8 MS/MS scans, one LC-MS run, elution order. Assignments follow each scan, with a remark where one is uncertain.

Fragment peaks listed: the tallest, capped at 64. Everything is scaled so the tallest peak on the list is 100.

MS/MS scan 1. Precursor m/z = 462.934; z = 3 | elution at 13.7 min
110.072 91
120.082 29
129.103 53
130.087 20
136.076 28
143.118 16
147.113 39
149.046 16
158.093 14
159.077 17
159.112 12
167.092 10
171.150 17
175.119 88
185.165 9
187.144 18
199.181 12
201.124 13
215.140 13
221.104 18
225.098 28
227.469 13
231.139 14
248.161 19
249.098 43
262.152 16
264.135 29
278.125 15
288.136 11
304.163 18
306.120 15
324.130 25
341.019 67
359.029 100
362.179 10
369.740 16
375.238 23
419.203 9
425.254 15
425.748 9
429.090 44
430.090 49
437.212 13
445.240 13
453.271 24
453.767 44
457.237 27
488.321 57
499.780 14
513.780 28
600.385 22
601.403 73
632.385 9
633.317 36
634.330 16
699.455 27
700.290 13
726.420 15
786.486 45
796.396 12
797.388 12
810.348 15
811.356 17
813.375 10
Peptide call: RKH(cam)EFSALLTK, outside chance, 30%; or RKHE(cam)FSALLTK, outside chance, 25%; or none of these, uncertain, 45%
Localization is not certain.
Peak identities (first sequence):
110.072 91 Imm-H
120.082 29 Imm-F
129.103 53 y1-H2O
130.087 20 y1-NH3
136.076 28 ?
143.118 16 ?
147.113 39 y1
149.046 16 ?
158.093 14 ?
159.077 17 ?
159.112 12 ?
167.092 10 ?
171.150 17 ?
175.119 88 ?
185.165 9 ?
187.144 18 ?
199.181 12 ?
201.124 13 ?
215.140 13 ?
221.104 18 ?
225.098 28 ?
227.469 13 ?
231.139 14 b3-H2O^2
248.161 19 y2
249.098 43 ?
262.152 16 ?
264.135 29 ?
278.125 15 ?
288.136 11 ?
304.163 18 ?
306.120 15 ?
324.130 25 ?
341.019 67 ?
359.029 100 ?
362.179 10 ?
369.740 16 ?
375.238 23 ?
419.203 9 ?
425.254 15 ?
425.748 9 ?
429.090 44 ?
430.090 49 ?
437.212 13 ?
445.240 13 ?
453.271 24 ?
453.767 44 ?
457.237 27 b7^2
488.321 57 ?
499.780 14 ?
513.780 28 b8^2
600.385 22 ?
601.403 73 ?
632.385 9 ?
633.317 36 ?
634.330 16 ?
699.455 27 ?
700.290 13 ?
726.420 15 ?
786.486 45 ?
796.396 12 ?
797.388 12 ?
810.348 15 ?
811.356 17 ?
813.375 10 ?

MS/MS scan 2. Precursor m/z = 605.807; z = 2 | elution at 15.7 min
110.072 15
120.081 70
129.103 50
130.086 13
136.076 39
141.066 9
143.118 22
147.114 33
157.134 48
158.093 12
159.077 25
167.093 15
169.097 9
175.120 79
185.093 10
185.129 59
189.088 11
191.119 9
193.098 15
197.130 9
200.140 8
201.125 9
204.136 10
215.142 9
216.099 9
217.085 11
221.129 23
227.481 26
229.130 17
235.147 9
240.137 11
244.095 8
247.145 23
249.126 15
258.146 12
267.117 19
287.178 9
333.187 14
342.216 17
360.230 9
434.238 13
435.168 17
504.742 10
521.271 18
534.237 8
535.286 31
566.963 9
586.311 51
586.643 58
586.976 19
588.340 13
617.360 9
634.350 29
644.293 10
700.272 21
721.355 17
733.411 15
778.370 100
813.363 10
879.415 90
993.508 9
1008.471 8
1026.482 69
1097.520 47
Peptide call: IAFTGE(cam)TTTGR, probable, 90%
Theoretical neutral mass: 1209.5990 Da
Intensity explained: 50%
Peak identities:
110.072 15 ?
120.081 70 Imm-F
129.103 50 ?
130.086 13 ?
136.076 39 ?
141.066 9 int TG-H2O
143.118 22 ?
147.114 33 ?
157.134 48 a2
158.093 12 y1-NH3
159.077 25 int TG
167.093 15 ?
169.097 9 ?
175.120 79 y1
185.093 10 ?
185.129 59 b2
189.088 11 ?
191.119 9 ?
193.098 15 ?
197.130 9 ?
200.140 8 ?
201.125 9 ?
204.136 10 ?
215.142 9 ?
216.099 9 int GE(cam)-CO
217.085 11 ?
221.129 23 int FT-CO
227.481 26 ?
229.130 17 ?
235.147 9 ?
240.137 11 ?
244.095 8 int GE(cam)
247.145 23 ?
249.126 15 int FT
258.146 12 ?
267.117 19 ?
287.178 9 ?
333.187 14 y3
342.216 17 ?
360.230 9 ?
434.238 13 y4
435.168 17 ?
504.742 10 y9-H2O^2
521.271 18 ?
534.237 8 ?
535.286 31 y5
566.963 9 ?
586.311 51 ?
586.643 58 ?
586.976 19 ?
588.340 13 ?
617.360 9 ?
634.350 29 ?
644.293 10 ?
700.272 21 ?
721.355 17 y6
733.411 15 ?
778.370 100 y7
813.363 10 ?
879.415 90 y8
993.508 9 ?
1008.471 8 y9-H2O
1026.482 69 y9
1097.520 47 y10

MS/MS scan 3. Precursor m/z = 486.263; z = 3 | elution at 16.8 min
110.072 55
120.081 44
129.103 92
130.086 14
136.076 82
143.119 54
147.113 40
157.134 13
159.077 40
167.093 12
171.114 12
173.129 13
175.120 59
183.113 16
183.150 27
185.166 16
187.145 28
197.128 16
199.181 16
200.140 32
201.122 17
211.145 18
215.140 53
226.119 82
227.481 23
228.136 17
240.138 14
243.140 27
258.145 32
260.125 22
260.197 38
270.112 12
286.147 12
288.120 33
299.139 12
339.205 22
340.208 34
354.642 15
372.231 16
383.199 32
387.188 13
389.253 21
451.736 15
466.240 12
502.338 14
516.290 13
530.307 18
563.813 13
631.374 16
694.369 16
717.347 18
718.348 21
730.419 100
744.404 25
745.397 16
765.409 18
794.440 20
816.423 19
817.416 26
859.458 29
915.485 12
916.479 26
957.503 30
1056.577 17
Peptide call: LTE(cam)VYYELNKK, favoured, 70%; or none of these, outside chance, 30%
Peak identities:
110.072 55 ?
120.081 44 ?
129.103 92 y1-H2O
130.086 14 y1-NH3
136.076 82 Imm-Y
143.119 54 ?
147.113 40 y1
157.134 13 ?
159.077 40 ?
167.093 12 ?
171.114 12 ?
173.129 13 ?
175.120 59 ?
183.113 16 ?
183.150 27 ?
185.166 16 ?
187.145 28 a2
197.128 16 b2-H2O
199.181 16 ?
200.140 32 ?
201.122 17 ?
211.145 18 ?
215.140 53 b2
226.119 82 ?
227.481 23 ?
228.136 17 ?
240.138 14 ?
243.140 27 ?
258.145 32 ?
260.125 22 ?
260.197 38 ?
270.112 12 ?
286.147 12 ?
288.120 33 ?
299.139 12 ?
339.205 22 ?
340.208 34 ?
354.642 15 ?
372.231 16 y3-NH3
383.199 32 b3-H2O
387.188 13 int TE(cam)V
389.253 21 y3
451.736 15 ?
466.240 12 ?
502.338 14 y4
516.290 13 ?
530.307 18 ?
563.813 13 ?
631.374 16 y5
694.369 16 ?
717.347 18 ?
718.348 21 ?
730.419 100 ?
744.404 25 ?
745.397 16 ?
765.409 18 ?
794.440 20 y6
816.423 19 ?
817.416 26 ?
859.458 29 ?
915.485 12 ?
916.479 26 ?
957.503 30 y7
1056.577 17 y8

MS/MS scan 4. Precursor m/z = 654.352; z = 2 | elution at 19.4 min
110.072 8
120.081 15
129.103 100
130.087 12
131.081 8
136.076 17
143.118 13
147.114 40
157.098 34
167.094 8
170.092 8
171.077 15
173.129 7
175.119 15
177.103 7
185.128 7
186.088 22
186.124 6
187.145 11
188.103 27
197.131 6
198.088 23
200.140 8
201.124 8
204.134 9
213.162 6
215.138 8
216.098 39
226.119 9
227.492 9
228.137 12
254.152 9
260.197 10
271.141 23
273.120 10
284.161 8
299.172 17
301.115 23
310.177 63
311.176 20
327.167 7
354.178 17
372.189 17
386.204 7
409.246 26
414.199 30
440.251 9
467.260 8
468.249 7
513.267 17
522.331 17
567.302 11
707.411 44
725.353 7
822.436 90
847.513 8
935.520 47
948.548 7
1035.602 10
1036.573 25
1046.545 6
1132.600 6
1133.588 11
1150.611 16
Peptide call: GVNTLDGQLVYK at M+1, secure, 99%
Theoretical neutral mass: 1305.6929 Da
Intensity explained: 73%
Peak identities:
110.072 8 ?
120.081 15 ?
129.103 100 a2
130.087 12 y1-NH3
131.081 8 ?
136.076 17 Imm-Y
143.118 13 ?
147.114 40 y1
157.098 34 b2
167.094 8 ?
170.092 8 ?
171.077 15 ?
173.129 7 ?
175.119 15 ?
177.103 7 ?
185.128 7 ?
186.088 22 int GQ
186.124 6 ?
187.145 11 int TL-CO
188.103 27 int NT-CO
197.131 6 int TL-H2O
198.088 23 int NT-H2O
200.140 8 ?
201.124 8 ?
204.134 9 ?
213.162 6 int LV
215.138 8 int TL
216.098 39 int NT
226.119 9 ?
227.492 9 ?
228.137 12 ?
254.152 9 ?
260.197 10 ?
271.141 23 b3
273.120 10 ?
284.161 8 ?
299.172 17 int GQL
301.115 23 int DGQ
310.177 63 y2
311.176 20 ?
327.167 7 ?
354.178 17 b4-H2O
372.189 17 b4
386.204 7 ?
409.246 26 y3
414.199 30 int LDGQ
440.251 9 ?
467.260 8 b5-H2O
468.249 7 b5-NH3
513.267 17 ?
522.331 17 y4
567.302 11 y10-NH3^2
707.411 44 y6
725.353 7 ?
822.436 90 y7
847.513 8 ?
935.520 47 y8
948.548 7 ?
1035.602 10 ?
1036.573 25 y9
1046.545 6 ?
1132.600 6 y10-H2O
1133.588 11 y10-NH3
1150.611 16 y10

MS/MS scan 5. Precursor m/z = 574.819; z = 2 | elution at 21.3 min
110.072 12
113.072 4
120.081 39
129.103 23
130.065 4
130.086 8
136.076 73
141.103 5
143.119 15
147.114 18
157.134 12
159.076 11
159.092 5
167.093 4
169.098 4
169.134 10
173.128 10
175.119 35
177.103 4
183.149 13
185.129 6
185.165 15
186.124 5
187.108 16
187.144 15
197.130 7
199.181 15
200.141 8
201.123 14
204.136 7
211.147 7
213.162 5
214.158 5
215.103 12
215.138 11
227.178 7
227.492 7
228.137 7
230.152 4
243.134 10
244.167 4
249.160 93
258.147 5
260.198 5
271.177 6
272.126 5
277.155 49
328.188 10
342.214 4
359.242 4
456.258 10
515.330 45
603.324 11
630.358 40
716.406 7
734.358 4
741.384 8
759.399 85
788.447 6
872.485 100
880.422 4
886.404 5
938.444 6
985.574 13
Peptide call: YLIEN(deam)GVAIR, secure, 99%
Theoretical neutral mass: 1147.6237 Da
Intensity explained: 61%
Peak identities:
110.072 12 ?
113.072 4 ?
120.081 39 ?
129.103 23 ?
130.065 4 ?
130.086 8 ?
136.076 73 Imm-Y
141.103 5 ?
143.119 15 ?
147.114 18 ?
157.134 12 int AI-CO
159.076 11 ?
159.092 5 ?
167.093 4 ?
169.098 4 ?
169.134 10 ?
173.128 10 ?
175.119 35 y1
177.103 4 ?
183.149 13 ?
185.129 6 int AI
185.165 15 ?
186.124 5 ?
187.108 16 ?
187.144 15 ?
197.130 7 ?
199.181 15 int LI-CO
200.141 8 ?
201.123 14 ?
204.136 7 ?
211.147 7 ?
213.162 5 ?
214.158 5 ?
215.103 12 ?
215.138 11 int IE-CO
227.178 7 int LI
227.492 7 ?
228.137 7 int GVA
230.152 4 ?
243.134 10 int IE
244.167 4 ?
249.160 93 a2
258.147 5 ?
260.198 5 ?
271.177 6 y2-NH3
272.126 5 int N(deam)GV
277.155 49 b2
328.188 10 ?
342.214 4 y3-NH3
359.242 4 y3
456.258 10 ?
515.330 45 y5
603.324 11 ?
630.358 40 y6
716.406 7 ?
734.358 4 ?
741.384 8 y7-H2O
759.399 85 y7
788.447 6 ?
872.485 100 y8
880.422 4 ?
886.404 5 ?
938.444 6 ?
985.574 13 y9

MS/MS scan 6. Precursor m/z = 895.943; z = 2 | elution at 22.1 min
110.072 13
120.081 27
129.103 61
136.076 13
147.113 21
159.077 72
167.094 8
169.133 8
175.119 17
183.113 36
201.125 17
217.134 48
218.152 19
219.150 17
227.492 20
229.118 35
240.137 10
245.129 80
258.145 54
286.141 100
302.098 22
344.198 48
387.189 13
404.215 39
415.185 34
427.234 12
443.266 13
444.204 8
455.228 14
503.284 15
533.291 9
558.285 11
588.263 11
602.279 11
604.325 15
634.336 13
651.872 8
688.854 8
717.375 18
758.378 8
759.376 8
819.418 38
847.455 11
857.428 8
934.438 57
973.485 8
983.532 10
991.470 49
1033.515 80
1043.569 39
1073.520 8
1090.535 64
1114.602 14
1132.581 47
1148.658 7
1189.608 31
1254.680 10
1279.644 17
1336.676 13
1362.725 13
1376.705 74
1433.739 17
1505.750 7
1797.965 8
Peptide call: LD(cam)EPFVVDTNTVGEAK, uncertain, 40%; or (cam)-LDEPFVVDTNTVGEAK, outside chance, 15%; or LDE(cam)PFVVDTNTVGEAK, outside chance, 15%; or none of these, outside chance, 30%
Localization is not certain.
Peak identities (first sequence):
110.072 13 ?
120.081 27 Imm-F
129.103 61 y1-H2O
136.076 13 ?
147.113 21 y1
159.077 72 ?
167.094 8 ?
169.133 8 ?
175.119 17 ?
183.113 36 ?
201.125 17 y2-NH3
217.134 48 int PF-CO
218.152 19 y2
219.150 17 ?
227.492 20 ?
229.118 35 ?
240.137 10 ?
245.129 80 int PF
258.145 54 a2
286.141 100 b2
302.098 22 int D(cam)E
344.198 48 int PFV
387.189 13 a3
404.215 39 y4
415.185 34 b3
427.234 12 ?
443.266 13 int PFVV
444.204 8 ?
455.228 14 ?
503.284 15 y5
533.291 9 ?
558.285 11 y11-NH3^2
588.263 11 ?
602.279 11 ?
604.325 15 y6
634.336 13 ?
651.872 8 ?
688.854 8 y13^2
717.375 18 ?
758.378 8 b6
759.376 8 ?
819.418 38 y8
847.455 11 ?
857.428 8 b7
934.438 57 y9
973.485 8 ?
983.532 10 ?
991.470 49 ?
1033.515 80 y10
1043.569 39 ?
1073.520 8 b9
1090.535 64 ?
1114.602 14 ?
1132.581 47 y11
1148.658 7 ?
1189.608 31 ?
1254.680 10 ?
1279.644 17 y12
1336.676 13 ?
1362.725 13 ?
1376.705 74 y13
1433.739 17 ?
1505.750 7 y14
1797.965 8 ?

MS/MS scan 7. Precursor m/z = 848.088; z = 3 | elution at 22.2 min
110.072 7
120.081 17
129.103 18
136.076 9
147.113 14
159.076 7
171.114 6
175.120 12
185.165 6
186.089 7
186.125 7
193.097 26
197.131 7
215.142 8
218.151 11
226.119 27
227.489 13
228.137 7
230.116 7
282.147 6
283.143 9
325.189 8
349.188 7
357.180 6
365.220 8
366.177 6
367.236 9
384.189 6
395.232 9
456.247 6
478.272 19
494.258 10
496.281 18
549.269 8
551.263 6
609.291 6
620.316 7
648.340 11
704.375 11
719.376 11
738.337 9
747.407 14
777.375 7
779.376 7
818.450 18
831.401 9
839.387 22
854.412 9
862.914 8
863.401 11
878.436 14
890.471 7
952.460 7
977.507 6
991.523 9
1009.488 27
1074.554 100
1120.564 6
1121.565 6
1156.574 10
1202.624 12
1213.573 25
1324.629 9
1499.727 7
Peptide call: (cam)-YKEAVVAPQGTQGFGLTEDEFAK, favoured, 65%; or none of these, outside chance, 35%
Peak identities:
110.072 7 ?
120.081 17 Imm-F
129.103 18 y1-H2O
136.076 9 Imm-Y
147.113 14 y1
159.076 7 ?
171.114 6 ?
175.120 12 ?
185.165 6 ?
186.089 7 ?
186.125 7 ?
193.097 26 a1
197.131 7 ?
215.142 8 ?
218.151 11 y2
226.119 27 ?
227.489 13 ?
228.137 7 ?
230.116 7 ?
282.147 6 ?
283.143 9 int PQG
325.189 8 ?
349.188 7 b2
357.180 6 ?
365.220 8 y3
366.177 6 ?
367.236 9 int VVAP
384.189 6 int PQGT
395.232 9 ?
456.247 6 ?
478.272 19 ?
494.258 10 y4
496.281 18 ?
549.269 8 b4
551.263 6 ?
609.291 6 y5
620.316 7 ?
648.340 11 b5
704.375 11 ?
719.376 11 ?
738.337 9 y6
747.407 14 b6
777.375 7 ?
779.376 7 ?
818.450 18 b7
831.401 9 ?
839.387 22 y7
854.412 9 y16-NH3^2
862.914 8 y16^2
863.401 11 ?
878.436 14 ?
890.471 7 ?
952.460 7 y8
977.507 6 ?
991.523 9 ?
1009.488 27 y9
1074.554 100 ?
1120.564 6 ?
1121.565 6 ?
1156.574 10 y10
1202.624 12 ?
1213.573 25 y11
1324.629 9 y12-NH3
1499.727 7 y14

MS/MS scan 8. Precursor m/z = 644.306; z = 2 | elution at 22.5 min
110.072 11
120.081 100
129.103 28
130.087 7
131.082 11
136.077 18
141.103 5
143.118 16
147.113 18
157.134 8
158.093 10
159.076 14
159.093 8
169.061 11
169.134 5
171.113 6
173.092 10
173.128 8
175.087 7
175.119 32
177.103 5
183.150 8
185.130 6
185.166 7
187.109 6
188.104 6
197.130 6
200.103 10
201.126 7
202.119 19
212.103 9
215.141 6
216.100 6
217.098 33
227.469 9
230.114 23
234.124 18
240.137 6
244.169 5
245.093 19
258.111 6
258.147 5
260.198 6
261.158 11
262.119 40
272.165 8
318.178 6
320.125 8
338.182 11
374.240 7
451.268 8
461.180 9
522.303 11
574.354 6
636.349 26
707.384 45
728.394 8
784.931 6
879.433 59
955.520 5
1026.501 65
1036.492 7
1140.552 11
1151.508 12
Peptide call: FNFD(cam)ANALYR, probable, 90%
Theoretical neutral mass: 1286.6044 Da
Intensity explained: 53%
Peak identities:
110.072 11 ?
120.081 100 Imm-F
129.103 28 ?
130.087 7 ?
131.082 11 ?
136.077 18 Imm-Y
141.103 5 ?
143.118 16 ?
147.113 18 ?
157.134 8 int AL-CO
158.093 10 y1-NH3
159.076 14 ?
159.093 8 ?
169.061 11 ?
169.134 5 ?
171.113 6 ?
173.092 10 ?
173.128 8 ?
175.087 7 ?
175.119 32 y1
177.103 5 ?
183.150 8 ?
185.130 6 int AL
185.166 7 ?
187.109 6 ?
188.104 6 ?
197.130 6 ?
200.103 10 ?
201.126 7 ?
202.119 19 ?
212.103 9 ?
215.141 6 ?
216.100 6 ?
217.098 33 ?
227.469 9 ?
230.114 23 ?
234.124 18 a2
240.137 6 ?
244.169 5 ?
245.093 19 b2-NH3
258.111 6 ?
258.147 5 ?
260.198 6 ?
261.158 11 ?
262.119 40 b2
272.165 8 ?
318.178 6 ?
320.125 8 int FD(cam)
338.182 11 y2
374.240 7 ?
451.268 8 y3
461.180 9 ?
522.303 11 y4
574.354 6 ?
636.349 26 y5
707.384 45 y6
728.394 8 ?
784.931 6 ?
879.433 59 y7
955.520 5 ?
1026.501 65 y8
1036.492 7 ?
1140.552 11 y9
1151.508 12 ?

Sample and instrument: The enzyme used for digestion was trypsin. Instrument: Q Exactive HF, HCD.